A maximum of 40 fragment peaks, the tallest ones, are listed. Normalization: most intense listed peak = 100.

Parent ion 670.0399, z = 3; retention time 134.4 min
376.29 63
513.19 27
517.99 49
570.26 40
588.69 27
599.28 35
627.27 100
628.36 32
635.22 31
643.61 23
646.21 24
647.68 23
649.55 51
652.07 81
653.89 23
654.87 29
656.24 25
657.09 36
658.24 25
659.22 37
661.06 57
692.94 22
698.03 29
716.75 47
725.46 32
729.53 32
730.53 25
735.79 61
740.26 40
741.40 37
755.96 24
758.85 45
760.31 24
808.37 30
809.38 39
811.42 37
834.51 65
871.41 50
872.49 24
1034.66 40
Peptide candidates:
- [+229.1629]-WDNLIYYALGGHK[+229.1629] - 0.99
Formula: C90[13C]8H144N20[15N]2O23
Precursor mass error: -0.3 ppm
From protein: Periodic tryptophan protein 2 homolog (PWP2, Q15269)
Location: 176-188
Organism: Homo sapiens
Stretches of unproven order: W1-I5
Matched peaks: 376.29 y1, 513.19 y2, 517.99 b6(2+), 570.26 y3, 599.28 b7(2+), 627.27 y4, 628.36 y4 13C, 635.22 b8(2+), 740.26 y5, 811.42 y6, 871.41 b5, 872.49 b5 13C, 1034.66 b6

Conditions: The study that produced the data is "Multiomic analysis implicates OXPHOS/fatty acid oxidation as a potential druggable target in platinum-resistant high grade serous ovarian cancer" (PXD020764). Origin (species): Homo sapiens. Conditions of this sample: material: cells; health: high grade serous ovarian cancer; extract: acetyl-lysine peptide enrichment (acetylome); multiplexed conditions: cell line pairs (platinum-sensitive and resistant), carboplatin 8 h, 24 h or vehicle, plus bridge channel. The protein sample was treated with trypsin for digestion. Acquired on Orbitrap Fusion with CID. Low-resolution MS/MS; allow 0.5 m/z on fragment masses.